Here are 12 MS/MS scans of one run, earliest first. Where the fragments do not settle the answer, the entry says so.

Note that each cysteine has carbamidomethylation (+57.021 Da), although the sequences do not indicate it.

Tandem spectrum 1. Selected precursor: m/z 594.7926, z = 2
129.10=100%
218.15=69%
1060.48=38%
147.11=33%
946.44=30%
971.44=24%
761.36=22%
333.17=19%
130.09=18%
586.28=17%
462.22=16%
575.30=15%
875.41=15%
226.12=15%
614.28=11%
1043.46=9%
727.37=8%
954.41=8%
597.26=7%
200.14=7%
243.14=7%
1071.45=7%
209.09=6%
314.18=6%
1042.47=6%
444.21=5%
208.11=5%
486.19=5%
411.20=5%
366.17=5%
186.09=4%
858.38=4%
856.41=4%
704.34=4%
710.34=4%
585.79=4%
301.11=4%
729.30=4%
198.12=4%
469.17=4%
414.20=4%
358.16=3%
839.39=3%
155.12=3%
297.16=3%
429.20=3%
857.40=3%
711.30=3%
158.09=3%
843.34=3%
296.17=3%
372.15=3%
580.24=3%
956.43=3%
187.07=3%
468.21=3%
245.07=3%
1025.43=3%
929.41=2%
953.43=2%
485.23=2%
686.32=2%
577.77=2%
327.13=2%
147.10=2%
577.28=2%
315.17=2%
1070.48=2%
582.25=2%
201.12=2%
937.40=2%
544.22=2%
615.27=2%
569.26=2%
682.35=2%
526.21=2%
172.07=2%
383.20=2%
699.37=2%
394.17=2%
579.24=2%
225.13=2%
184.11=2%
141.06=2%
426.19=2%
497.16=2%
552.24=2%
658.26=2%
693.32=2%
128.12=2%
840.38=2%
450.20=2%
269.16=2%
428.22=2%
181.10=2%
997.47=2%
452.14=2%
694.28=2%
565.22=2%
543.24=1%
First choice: KNANGEIEDAK
Match probability: 0.99
Assignments:
| m/z | ion |
|---|---|
| 129.10 | y1-H2O |
| 130.09 | y1-NH3 |
| 147.11 | y1 |
| 158.09 | int. NA-CO |
| 172.07 | int. NG |
| 186.09 | int. NA |
| 187.07 | int. GE |
| 200.14 | y2-H2O |
| 201.12 | y2-NH3 |
| 218.15 | y2 |
| 225.13 | b2-H2O |
| 226.12 | b2-NH3 |
| 243.14 | b2 |
| 245.07 | int. ED |
| 296.17 | b3-H2O |
| 297.16 | b3-NH3 |
| 301.11 | int. NGE |
| 314.18 | b3 |
| 315.17 | y3-H2O |
| 333.17 | y3 |
| 358.16 | int. IED |
| 372.15 | int. ANGE |
| 411.20 | b4-NH3 |
| 414.20 | int. NGEI |
| 428.22 | b4 |
| 429.20 | y8-H2O²⁺ |
| 444.21 | y4-H2O |
| 462.22 | y4 |
| 575.30 | y5 |
| 585.79 | p-H2O²⁺ |
| 586.28 | p-NH3²⁺ |
| 597.26 | b6-NH3 |
| 614.28 | b6 |
| 699.37 | a7 |
| 704.34 | y6 |
| 710.34 | b7-NH3 |
| 727.37 | b7 |
| 761.36 | y7 |
| 839.39 | b8-NH3 |
| 856.41 | b8 |
| 858.38 | y8-NH3 |
| 875.41 | y8 |
| 929.41 | y9-NH3 |
| 946.44 | y9 |
| 953.43 | b9-H2O |
| 954.41 | b9-NH3 |
| 971.44 | b9 |
| 1042.47 | b10 |
| 1043.46 | y10-NH3 |
| 1060.48 | y10 |

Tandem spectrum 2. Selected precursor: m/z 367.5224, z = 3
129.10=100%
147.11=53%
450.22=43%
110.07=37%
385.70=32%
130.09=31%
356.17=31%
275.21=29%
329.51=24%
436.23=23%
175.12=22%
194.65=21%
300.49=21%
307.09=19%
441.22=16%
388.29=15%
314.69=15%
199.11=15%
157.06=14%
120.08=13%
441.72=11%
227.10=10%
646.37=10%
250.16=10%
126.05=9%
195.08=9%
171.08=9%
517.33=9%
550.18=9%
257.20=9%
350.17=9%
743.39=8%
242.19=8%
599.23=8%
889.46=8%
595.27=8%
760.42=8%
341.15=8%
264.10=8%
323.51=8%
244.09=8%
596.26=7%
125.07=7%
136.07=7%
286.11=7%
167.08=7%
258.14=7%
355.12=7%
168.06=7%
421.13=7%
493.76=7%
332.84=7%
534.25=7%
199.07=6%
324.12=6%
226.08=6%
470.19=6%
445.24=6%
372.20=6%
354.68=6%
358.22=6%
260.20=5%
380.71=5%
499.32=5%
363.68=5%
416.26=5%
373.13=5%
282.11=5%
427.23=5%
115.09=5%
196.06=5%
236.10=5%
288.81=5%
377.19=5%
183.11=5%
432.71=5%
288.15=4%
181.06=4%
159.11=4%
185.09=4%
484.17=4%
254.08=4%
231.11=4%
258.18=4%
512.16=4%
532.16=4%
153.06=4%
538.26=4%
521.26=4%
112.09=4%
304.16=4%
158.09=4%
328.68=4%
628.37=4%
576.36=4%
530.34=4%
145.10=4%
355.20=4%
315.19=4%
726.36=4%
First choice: NPENEEIKK
Match probability: 0.99
Assignments:
| m/z | ion |
|---|---|
| 129.10 | y1-H2O |
| 130.09 | y1-NH3 |
| 147.11 | y1 |
| 194.65 | y3²⁺ |
| 195.08 | b2-NH3 |
| 250.16 | y4-H2O²⁺ |
| 257.20 | y2-H2O |
| 258.18 | y2-NH3 |
| 275.21 | y2 |
| 314.69 | y5-H2O²⁺ |
| 324.12 | b3-NH3 |
| 329.51 | y8³⁺ |
| 341.15 | b3 |
| 355.12 | int. ENE-H2O |
| 372.20 | y6-NH3²⁺ |
| 373.13 | int. ENE |
| 380.71 | y6²⁺ |
| 388.29 | y3 |
| 436.23 | y7-H2O²⁺ |
| 445.24 | y7²⁺ |
| 470.19 | int. PENE |
| 493.76 | y8²⁺ |
| 499.32 | y4-H2O |
| 517.33 | y4 |
| 599.23 | int. PENEE |
| 628.37 | y5-H2O |
| 646.37 | y5 |
| 743.39 | y6-NH3 |
| 760.42 | y6 |
| 889.46 | y7 |

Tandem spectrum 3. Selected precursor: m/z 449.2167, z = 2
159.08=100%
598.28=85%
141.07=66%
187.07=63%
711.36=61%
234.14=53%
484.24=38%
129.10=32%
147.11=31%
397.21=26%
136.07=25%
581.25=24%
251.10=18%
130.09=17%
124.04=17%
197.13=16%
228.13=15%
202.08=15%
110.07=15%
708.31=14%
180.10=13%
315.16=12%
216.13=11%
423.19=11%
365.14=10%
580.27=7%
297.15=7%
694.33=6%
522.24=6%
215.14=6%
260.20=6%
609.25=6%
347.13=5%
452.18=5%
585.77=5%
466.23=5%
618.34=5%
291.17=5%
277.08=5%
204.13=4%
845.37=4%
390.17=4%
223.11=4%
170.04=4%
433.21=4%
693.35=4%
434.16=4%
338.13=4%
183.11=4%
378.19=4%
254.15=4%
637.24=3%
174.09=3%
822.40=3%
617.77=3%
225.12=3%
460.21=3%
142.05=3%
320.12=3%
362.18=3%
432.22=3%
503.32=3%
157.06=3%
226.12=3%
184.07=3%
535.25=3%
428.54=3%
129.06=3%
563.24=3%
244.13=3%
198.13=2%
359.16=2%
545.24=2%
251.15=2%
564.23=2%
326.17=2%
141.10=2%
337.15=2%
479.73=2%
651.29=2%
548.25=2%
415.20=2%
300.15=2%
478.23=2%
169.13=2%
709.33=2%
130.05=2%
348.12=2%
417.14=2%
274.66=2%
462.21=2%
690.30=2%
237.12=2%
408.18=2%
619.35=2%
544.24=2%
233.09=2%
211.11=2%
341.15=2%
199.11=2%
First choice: GEINSYSK
Match probability: 0.99
Assignments:
| m/z | ion |
|---|---|
| 129.10 | y1-H2O |
| 130.09 | y1-NH3 |
| 136.07 | imm Y |
| 147.11 | y1 |
| 159.08 | a2 |
| 174.09 | int. NS-CO |
| 184.07 | int. NS-H2O |
| 187.07 | b2 |
| 202.08 | int. NS |
| 216.13 | y2-H2O |
| 223.11 | int. SY-CO |
| 228.13 | int. IN |
| 233.09 | int. SY-H2O |
| 234.14 | y2 |
| 251.10 | int. SY |
| 297.15 | int. INS-H2O |
| 300.15 | b3 |
| 315.16 | int. INS |
| 320.12 | int. SYS-H2O |
| 338.13 | int. SYS |
| 347.13 | int. NSY-H2O |
| 365.14 | int. NSY |
| 397.21 | y3 |
| 452.18 | int. NSYS |
| 466.23 | y4-H2O |
| 478.23 | int. INSY |
| 484.24 | y4 |
| 580.27 | y5-H2O |
| 581.25 | y5-NH3 |
| 598.28 | y5 |
| 693.35 | y6-H2O |
| 694.33 | y6-NH3 |
| 711.36 | y6 |
| 822.40 | y7-H2O |
Probably co-isolated: LM(+15.99)ELHGEGSSSGK/3 at m/z 449.88, with y2 204.13, y3 291.17, y4 378.19, b3 390.17, y7 651.29, y8 708.31, y9 845.37

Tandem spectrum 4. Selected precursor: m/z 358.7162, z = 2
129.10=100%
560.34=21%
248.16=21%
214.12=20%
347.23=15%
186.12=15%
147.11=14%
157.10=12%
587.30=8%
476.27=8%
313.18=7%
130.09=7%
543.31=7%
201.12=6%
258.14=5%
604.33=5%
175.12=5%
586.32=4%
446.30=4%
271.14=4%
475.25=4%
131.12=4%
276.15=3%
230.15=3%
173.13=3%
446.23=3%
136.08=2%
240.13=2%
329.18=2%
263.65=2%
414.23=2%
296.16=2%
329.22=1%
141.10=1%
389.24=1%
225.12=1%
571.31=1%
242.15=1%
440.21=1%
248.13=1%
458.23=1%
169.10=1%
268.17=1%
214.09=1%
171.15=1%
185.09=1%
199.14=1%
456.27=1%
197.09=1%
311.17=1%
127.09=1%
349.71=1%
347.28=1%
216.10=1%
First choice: GVNVVTK
Match probability: 0.95
Assignments:
| m/z | ion |
|---|---|
| 129.10 | a2 |
| 130.09 | y1-NH3 |
| 147.11 | y1 |
| 157.10 | b2 |
| 171.15 | int. VV-CO |
| 173.13 | int. VT-CO |
| 186.12 | int. VN-CO |
| 199.14 | int. VV |
| 201.12 | int. VT |
| 214.12 | int. VN |
| 230.15 | y2-H2O |
| 248.16 | y2 |
| 271.14 | b3 |
| 313.18 | int. VNV |
| 329.22 | y3-H2O |
| 347.23 | y3 |
| 349.71 | p-H2O²⁺ |
| 414.23 | int. NVVT |
| 446.30 | y4 |
| 543.31 | y5-NH3 |
| 560.34 | y5 |

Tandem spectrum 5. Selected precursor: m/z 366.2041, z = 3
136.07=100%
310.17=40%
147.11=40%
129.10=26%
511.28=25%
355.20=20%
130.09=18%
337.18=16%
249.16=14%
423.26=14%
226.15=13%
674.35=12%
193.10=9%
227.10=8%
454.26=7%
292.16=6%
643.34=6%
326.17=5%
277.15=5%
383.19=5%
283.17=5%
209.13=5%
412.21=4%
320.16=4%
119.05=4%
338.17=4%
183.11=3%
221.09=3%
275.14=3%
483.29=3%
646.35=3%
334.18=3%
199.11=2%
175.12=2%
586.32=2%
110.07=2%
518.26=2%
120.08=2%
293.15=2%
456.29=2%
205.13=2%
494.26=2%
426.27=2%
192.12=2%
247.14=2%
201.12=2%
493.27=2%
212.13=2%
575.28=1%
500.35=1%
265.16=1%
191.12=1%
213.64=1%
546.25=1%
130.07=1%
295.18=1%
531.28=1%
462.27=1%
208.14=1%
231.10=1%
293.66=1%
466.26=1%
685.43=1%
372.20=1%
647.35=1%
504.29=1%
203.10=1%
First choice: KPEVGYIYK
Match probability: 0.99
Assignments:
| m/z | ion |
|---|---|
| 129.10 | y1-H2O |
| 130.09 | y1-NH3 |
| 136.07 | imm Y |
| 147.11 | y1 |
| 193.10 | int. GY-CO |
| 199.11 | int. PE-CO |
| 208.14 | b2-H2O |
| 209.13 | b2-NH3 |
| 212.13 | y3²⁺ |
| 221.09 | int. GY |
| 226.15 | b2 |
| 227.10 | int. PE |
| 247.14 | b5-H2O²⁺ |
| 249.16 | int. YI-CO |
| 277.15 | int. YI |
| 292.16 | y2-H2O |
| 293.15 | y2-NH3 |
| 293.66 | y4²⁺ |
| 310.17 | y2 |
| 320.16 | int. VGY |
| 326.17 | int. PEV |
| 334.18 | int. GYI |
| 337.18 | b3-H2O |
| 338.17 | b3-NH3 |
| 355.20 | b3 |
| 383.19 | int. PEVG |
| 423.26 | y3 |
| 426.27 | a4 |
| 454.26 | b4 |
| 483.29 | a5 |
| 493.27 | b5-H2O |
| 511.28 | b5 |
| 546.25 | int. PEVGY |
| 586.32 | y4 |
| 643.34 | y5 |
| 646.35 | a6 |
| 674.35 | b6 |

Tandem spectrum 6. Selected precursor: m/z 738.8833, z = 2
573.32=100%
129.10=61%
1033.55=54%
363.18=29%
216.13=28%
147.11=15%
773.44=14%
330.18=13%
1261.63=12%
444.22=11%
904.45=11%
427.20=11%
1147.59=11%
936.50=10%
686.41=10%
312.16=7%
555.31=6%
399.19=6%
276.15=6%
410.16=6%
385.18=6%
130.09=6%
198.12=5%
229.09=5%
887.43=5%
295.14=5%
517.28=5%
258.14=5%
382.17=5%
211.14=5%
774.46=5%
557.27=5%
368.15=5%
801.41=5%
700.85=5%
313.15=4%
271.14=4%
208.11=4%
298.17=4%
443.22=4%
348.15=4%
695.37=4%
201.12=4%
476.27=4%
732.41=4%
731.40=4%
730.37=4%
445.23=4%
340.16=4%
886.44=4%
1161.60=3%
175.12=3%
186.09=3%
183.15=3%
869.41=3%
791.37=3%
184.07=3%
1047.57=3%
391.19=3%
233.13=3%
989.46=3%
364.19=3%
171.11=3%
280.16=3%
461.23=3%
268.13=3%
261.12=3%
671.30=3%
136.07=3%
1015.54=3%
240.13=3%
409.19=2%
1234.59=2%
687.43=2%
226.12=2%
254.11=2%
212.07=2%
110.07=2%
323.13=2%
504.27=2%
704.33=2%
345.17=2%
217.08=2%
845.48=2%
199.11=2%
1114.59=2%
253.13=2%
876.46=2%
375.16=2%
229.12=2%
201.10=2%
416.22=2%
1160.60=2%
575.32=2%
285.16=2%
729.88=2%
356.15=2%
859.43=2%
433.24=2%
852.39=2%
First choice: SKNNPYSIPISEK
Match probability: 0.99
Assignments:
| m/z | ion |
|---|---|
| 129.10 | y1-H2O |
| 130.09 | y1-NH3 |
| 136.07 | imm Y |
| 147.11 | y1 |
| 183.15 | int. IP-CO |
| 198.12 | b2-H2O |
| 199.11 | b2-NH3 |
| 201.10 | int. NN-CO |
| 201.12 | int. SI |
| 211.14 | int. IP |
| 216.13 | b2 |
| 217.08 | int. SE |
| 229.09 | int. NN |
| 233.13 | int. PY-CO |
| 258.14 | y2-H2O |
| 261.12 | int. PY |
| 276.15 | y2 |
| 280.16 | int. SIP-H2O |
| 298.17 | int. SIP |
| 312.16 | b3-H2O |
| 313.15 | b3-NH3 |
| 330.18 | b3 |
| 345.17 | y3-H2O |
| 348.15 | int. PYS |
| 363.18 | y3 |
| 375.16 | int. NPY |
| 416.22 | a4 |
| 427.20 | b4-NH3 |
| 444.22 | b4 |
| 461.23 | int. PYSI |
| 476.27 | y4 |
| 517.28 | y9²⁺ |
| 555.31 | y5-H2O |
| 573.32 | y5 |
| 686.41 | y6 |
| 695.37 | y12²⁺ |
| 704.33 | b6 |
| 729.88 | p-H2O²⁺ |
| 730.37 | p-NH3²⁺ |
| 773.44 | y7 |
| 791.37 | b7 |
| 876.46 | a8 |
| 886.44 | b8-H2O |
| 887.43 | b8-NH3 |
| 904.45 | b8 |
| 936.50 | y8 |
| 1015.54 | y9-H2O |
| 1033.55 | y9 |
| 1114.59 | b10 |
| 1147.59 | y10 |
| 1261.63 | y11 |

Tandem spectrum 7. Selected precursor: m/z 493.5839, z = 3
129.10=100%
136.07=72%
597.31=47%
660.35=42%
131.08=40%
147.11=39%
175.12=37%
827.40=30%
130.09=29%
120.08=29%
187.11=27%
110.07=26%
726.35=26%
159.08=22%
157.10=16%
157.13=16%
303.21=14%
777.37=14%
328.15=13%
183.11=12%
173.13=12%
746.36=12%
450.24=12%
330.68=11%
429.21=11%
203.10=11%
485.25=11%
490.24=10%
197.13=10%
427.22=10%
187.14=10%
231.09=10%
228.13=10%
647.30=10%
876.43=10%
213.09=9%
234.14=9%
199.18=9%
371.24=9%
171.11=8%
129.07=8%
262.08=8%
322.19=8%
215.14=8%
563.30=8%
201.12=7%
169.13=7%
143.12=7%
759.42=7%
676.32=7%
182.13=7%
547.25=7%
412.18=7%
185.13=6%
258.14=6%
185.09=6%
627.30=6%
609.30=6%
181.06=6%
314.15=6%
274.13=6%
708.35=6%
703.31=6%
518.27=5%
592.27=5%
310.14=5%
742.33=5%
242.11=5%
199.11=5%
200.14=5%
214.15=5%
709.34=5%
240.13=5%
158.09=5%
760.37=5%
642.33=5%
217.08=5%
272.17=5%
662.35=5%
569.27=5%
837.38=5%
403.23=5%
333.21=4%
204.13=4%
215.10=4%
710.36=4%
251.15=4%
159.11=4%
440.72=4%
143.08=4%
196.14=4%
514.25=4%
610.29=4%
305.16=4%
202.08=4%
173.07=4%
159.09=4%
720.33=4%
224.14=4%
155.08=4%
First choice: IGGSNYQVPTEVSK
Match probability: 0.99
Assignments:
| m/z | ion |
|---|---|
| 129.10 | y1-H2O |
| 130.09 | y1-NH3 |
| 136.07 | imm Y |
| 143.12 | a2 |
| 147.11 | y1 |
| 171.11 | b2 |
| 200.14 | a3 |
| 202.08 | int. GGS |
| 228.13 | b3 |
| 234.14 | y2 |
| 310.14 | int. PTE-H2O |
| 328.15 | int. PTE |
| 330.68 | y6²⁺ |
| 333.21 | y3 |
| 412.18 | b5-NH3 |
| 427.22 | int. VPTE |
| 429.21 | b5 |
| 514.25 | int. PTEVS |
| 563.30 | y5 |
| 592.27 | b6 |
| 660.35 | y6 |
| 703.31 | b7-NH3 |
| 720.33 | b7 |
| 759.42 | y7 |

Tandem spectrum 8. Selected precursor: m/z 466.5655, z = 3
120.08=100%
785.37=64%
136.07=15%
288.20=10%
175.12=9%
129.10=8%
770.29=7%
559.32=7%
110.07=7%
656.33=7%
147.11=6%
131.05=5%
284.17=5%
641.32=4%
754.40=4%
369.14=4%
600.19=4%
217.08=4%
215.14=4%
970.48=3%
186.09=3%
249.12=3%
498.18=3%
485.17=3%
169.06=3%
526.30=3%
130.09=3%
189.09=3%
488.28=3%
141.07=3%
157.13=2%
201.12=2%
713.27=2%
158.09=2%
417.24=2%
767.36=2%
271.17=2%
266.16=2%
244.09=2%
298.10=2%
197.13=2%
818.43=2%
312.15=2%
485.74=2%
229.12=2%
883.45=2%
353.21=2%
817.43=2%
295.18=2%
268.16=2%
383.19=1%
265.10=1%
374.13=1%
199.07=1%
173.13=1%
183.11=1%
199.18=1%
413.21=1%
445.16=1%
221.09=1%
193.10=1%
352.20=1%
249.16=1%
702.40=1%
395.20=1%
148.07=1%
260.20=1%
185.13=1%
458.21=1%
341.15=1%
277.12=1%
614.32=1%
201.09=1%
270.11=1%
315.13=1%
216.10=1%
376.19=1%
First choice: ANELSELDLEHK
Match probability: 0.90
Assignments:
| m/z | ion |
|---|---|
| 110.07 | imm H |
| 129.10 | y1-H2O |
| 130.09 | y1-NH3 |
| 147.11 | y1 |
| 158.09 | a2 |
| 169.06 | b2-NH3 |
| 186.09 | b2 |
| 266.16 | y2-H2O |
| 284.17 | y2 |
| 298.10 | b3-NH3 |
| 315.13 | b3 |
| 395.20 | y3-H2O |
| 413.21 | y3 |
| 485.74 | y8²⁺ |
| 526.30 | y4 |
| 641.32 | y5 |
| 754.40 | y6 |
| 883.45 | y7 |
| 970.48 | y8 |

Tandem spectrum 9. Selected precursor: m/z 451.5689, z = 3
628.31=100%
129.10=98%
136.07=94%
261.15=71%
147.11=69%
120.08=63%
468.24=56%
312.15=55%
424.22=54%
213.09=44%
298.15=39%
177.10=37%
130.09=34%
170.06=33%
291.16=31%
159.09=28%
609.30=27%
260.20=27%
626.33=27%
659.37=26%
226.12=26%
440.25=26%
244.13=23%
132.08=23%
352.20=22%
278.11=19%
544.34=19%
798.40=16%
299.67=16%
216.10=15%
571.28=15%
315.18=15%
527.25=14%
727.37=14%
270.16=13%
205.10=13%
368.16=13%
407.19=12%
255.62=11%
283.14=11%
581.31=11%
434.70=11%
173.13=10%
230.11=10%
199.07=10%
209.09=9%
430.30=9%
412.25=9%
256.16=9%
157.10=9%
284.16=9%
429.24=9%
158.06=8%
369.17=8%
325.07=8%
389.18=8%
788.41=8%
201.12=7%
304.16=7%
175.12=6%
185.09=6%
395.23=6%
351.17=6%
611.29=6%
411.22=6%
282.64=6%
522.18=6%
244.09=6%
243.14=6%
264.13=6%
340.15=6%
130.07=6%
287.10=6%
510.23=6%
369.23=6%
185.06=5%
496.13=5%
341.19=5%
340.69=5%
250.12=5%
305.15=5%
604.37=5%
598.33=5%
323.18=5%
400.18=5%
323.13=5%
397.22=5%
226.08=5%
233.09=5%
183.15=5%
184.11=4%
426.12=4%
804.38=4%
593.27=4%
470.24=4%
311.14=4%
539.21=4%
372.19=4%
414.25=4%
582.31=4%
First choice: WKPDVVGFYNK
Match probability: 0.99
Assignments:
| m/z | ion |
|---|---|
| 120.08 | imm F |
| 129.10 | y1-H2O |
| 130.09 | y1-NH3 |
| 136.07 | imm Y |
| 147.11 | y1 |
| 157.10 | int. VG |
| 159.09 | imm W |
| 177.10 | int. GF-CO |
| 185.09 | int. PD-CO |
| 205.10 | int. GF |
| 213.09 | int. PD |
| 243.14 | y2-H2O |
| 244.13 | y2-NH3 |
| 250.12 | int. YN-CO |
| 255.62 | b4-NH3²⁺ |
| 256.16 | int. VVG |
| 261.15 | y2 |
| 264.13 | b4²⁺ |
| 278.11 | int. YN |
| 283.14 | int. FY-CO |
| 298.15 | b2-NH3 |
| 304.16 | int. VGF |
| 305.15 | b5-NH3²⁺ |
| 311.14 | int. FY |
| 312.15 | int. PDV |
| 315.18 | b2 |
| 368.16 | int. GFY |
| 407.19 | y3-NH3 |
| 411.22 | int. PDVV |
| 424.22 | y3 |
| 440.25 | int. KPDV |
| 468.24 | int. PDVVG |
| 510.23 | b4-NH3 |
| 571.28 | y4 |
| 598.33 | a5 |
| 609.30 | b5-NH3 |
| 626.33 | b5 |
| 628.31 | y5 |
| 727.37 | y6 |

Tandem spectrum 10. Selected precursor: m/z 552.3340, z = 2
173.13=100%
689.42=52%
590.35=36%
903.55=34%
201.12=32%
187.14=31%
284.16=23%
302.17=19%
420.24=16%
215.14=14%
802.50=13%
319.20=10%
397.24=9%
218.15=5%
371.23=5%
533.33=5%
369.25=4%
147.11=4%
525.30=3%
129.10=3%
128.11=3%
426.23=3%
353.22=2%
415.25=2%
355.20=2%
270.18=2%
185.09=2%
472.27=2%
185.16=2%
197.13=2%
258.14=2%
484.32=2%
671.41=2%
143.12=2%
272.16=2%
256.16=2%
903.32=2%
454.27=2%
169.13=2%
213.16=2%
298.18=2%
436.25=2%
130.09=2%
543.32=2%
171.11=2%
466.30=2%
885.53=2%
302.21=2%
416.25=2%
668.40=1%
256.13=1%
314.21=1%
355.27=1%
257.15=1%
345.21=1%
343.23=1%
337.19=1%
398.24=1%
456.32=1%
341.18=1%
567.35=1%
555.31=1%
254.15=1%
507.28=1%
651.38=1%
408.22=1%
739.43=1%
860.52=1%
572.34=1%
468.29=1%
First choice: SITIVGITTAK
Match probability: 0.99
Assignments:
| m/z | ion |
|---|---|
| 129.10 | y1-H2O |
| 130.09 | y1-NH3 |
| 143.12 | int. GI-CO |
| 147.11 | y1 |
| 171.11 | int. GI |
| 173.13 | a2 |
| 185.16 | int. IV-CO |
| 187.14 | int. IT-CO |
| 197.13 | int. IT-H2O |
| 201.12 | b2 |
| 213.16 | int. IV |
| 215.14 | int. IT |
| 218.15 | y2 |
| 254.15 | int. GIT-H2O |
| 270.18 | int. IVG |
| 272.16 | int. GIT |
| 284.16 | b3-H2O |
| 302.17 | b3 |
| 314.21 | int. TIV |
| 319.20 | y3 |
| 345.21 | y7²⁺ |
| 371.23 | int. TIVG |
| 397.24 | b4-H2O |
| 415.25 | b4 |
| 420.24 | y4 |
| 533.33 | y5 |
| 572.34 | y6-H2O |
| 590.35 | y6 |
| 671.41 | y7-H2O |
| 689.42 | y7 |
| 802.50 | y8 |
| 885.53 | y9-H2O |
| 903.55 | y9 |

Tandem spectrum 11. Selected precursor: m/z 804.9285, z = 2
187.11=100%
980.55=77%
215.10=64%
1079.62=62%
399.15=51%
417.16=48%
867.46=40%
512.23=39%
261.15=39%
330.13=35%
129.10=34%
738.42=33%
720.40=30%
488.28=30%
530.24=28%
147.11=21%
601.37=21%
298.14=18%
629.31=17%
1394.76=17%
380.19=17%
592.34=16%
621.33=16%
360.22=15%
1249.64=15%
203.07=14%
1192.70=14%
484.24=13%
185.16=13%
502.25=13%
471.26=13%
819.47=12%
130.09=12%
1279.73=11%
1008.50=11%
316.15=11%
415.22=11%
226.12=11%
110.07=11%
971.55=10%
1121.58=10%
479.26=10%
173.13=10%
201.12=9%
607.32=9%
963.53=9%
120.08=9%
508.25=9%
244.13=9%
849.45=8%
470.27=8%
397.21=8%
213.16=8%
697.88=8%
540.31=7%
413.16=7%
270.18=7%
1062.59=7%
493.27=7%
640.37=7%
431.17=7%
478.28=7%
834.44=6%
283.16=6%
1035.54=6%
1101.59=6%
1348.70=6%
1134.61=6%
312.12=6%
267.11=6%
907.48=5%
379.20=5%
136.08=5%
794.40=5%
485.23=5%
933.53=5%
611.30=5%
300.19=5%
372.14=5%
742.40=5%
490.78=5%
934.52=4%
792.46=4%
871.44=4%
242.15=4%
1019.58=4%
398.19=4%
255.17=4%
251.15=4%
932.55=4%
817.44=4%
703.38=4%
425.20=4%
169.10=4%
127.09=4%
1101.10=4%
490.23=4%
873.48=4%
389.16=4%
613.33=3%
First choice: SVDDLVKNSMFLLK
Match probability: 0.75
Could also be: something unlisted [0.25]
Assignments:
| m/z | ion |
|---|---|
| 120.08 | imm F |
| 129.10 | y1-H2O |
| 130.09 | y1-NH3 |
| 147.11 | y1 |
| 169.10 | b2-H2O |
| 185.16 | int. LV-CO |
| 187.11 | b2 |
| 213.16 | int. LV |
| 215.10 | int. VD |
| 330.13 | int. VDD |
| 379.20 | b7²⁺ |
| 389.16 | a4 |
| 399.15 | b4-H2O |
| 417.16 | b4 |
| 490.78 | y8²⁺ |
| 502.25 | a5 |
| 512.23 | b5-H2O |
| 530.24 | b5 |
| 540.31 | y9²⁺ |
| 611.30 | b6-H2O |
| 629.31 | b6 |
| 703.38 | y12-NH3²⁺ |
| 720.40 | y6-H2O |
| 738.42 | y6 |
| 834.44 | y7-H2O |
| 871.44 | b8 |
| 963.53 | y8-NH3 |
| 980.55 | y8 |
| 1062.59 | y9-NH3 |
| 1079.62 | y9 |
| 1192.70 | y10 |

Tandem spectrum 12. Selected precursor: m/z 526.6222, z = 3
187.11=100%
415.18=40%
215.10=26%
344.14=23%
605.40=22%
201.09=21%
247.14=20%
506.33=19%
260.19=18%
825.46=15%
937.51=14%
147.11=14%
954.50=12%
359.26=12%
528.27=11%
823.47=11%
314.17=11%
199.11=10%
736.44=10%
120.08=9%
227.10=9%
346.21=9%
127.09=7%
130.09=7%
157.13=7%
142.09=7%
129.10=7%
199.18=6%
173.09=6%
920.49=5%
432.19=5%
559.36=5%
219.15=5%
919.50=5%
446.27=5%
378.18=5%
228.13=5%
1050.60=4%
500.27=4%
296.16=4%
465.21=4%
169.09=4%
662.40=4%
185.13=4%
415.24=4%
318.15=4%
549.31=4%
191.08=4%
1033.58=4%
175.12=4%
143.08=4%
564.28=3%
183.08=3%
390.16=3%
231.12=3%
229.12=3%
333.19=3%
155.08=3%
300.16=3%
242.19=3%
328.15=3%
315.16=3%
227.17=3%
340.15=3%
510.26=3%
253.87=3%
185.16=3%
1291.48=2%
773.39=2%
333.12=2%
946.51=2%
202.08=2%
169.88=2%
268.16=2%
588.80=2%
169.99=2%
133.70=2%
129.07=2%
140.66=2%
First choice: DVEAIINSMVFVIK
Match probability: 0.99
Assignments:
| m/z | ion |
|---|---|
| 120.08 | imm F |
| 129.10 | y1-H2O |
| 130.09 | y1-NH3 |
| 147.11 | y1 |
| 157.13 | int. AI-CO |
| 173.09 | int. EA-CO |
| 183.08 | int. EA-H2O |
| 185.13 | int. AI |
| 187.11 | a2 |
| 199.18 | int. II-CO |
| 201.09 | int. EA |
| 215.10 | b2 |
| 219.15 | int. VF-CO |
| 227.17 | int. II |
| 228.13 | int. IN |
| 229.12 | int. VE |
| 231.12 | int. MV |
| 242.19 | y2-H2O |
| 247.14 | int. VF |
| 260.19 | y2 |
| 296.16 | int. EAI-H2O |
| 314.17 | int. EAI |
| 315.16 | int. INS |
| 318.15 | int. SMV |
| 333.12 | int. NSM |
| 344.14 | b3 |
| 346.21 | int. VFV |
| 359.26 | y3 |
| 378.18 | int. MVF |
| 415.18 | b4 |
| 432.19 | int. NSMV |
| 465.21 | int. SMVF |
| 500.27 | a5 |
| 506.33 | y4 |
| 510.26 | b5-H2O |
| 528.27 | b5 |
| 605.40 | y5 |
| 736.44 | y6 |
| 823.47 | y7 |
| 919.50 | y8-H2O |
| 920.49 | y8-NH3 |
| 937.51 | y8 |
| 1033.58 | y9-NH3 |
| 1050.60 | y9 |

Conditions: The protease here was trypsin. Fragmentation by HCD; spectra measured on Orbitrap Exploris 480.